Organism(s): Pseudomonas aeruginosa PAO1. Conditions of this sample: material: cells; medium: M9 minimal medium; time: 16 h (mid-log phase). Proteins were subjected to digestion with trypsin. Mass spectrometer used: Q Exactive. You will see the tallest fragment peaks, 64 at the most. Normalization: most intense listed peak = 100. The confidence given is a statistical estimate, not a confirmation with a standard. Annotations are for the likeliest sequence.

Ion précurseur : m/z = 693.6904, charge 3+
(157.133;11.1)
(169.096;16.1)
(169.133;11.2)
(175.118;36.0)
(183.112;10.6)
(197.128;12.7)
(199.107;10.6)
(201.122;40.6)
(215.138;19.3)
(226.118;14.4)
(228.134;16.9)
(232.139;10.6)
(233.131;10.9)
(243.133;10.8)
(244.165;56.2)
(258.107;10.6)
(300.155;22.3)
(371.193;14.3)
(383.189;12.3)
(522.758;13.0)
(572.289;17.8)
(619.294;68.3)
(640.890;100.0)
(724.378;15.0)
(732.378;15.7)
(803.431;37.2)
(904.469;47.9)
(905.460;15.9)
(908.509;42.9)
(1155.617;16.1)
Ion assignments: 175.12 = y1 +R, 232.14 = y2 +G, 619.29 = y6, 732.38 = y7 +L, 904.47 = y9 +TA, 197.13 = b2-CH4SO, 371.19 = b4-CH4SO, 233.13 = a2, 228.13 = int. GIG
Sequence: M(+15.99)LSSQEVGTLITALGC(+57.02)GIGR
Confidence: 90%
Mods: oxidation on M1 and carbamidomethylation on C16
Formula: C86H151N25O30S2
Matched intensity: 32%
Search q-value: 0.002
From protein: DNA gyrase subunit B (gyrB, Q9I7C2)
Species: Pseudomonas aeruginosa
Measured neutral mass: 2078.049 Da
Order taken from the database: M1-I11, T12-A13, G15-I18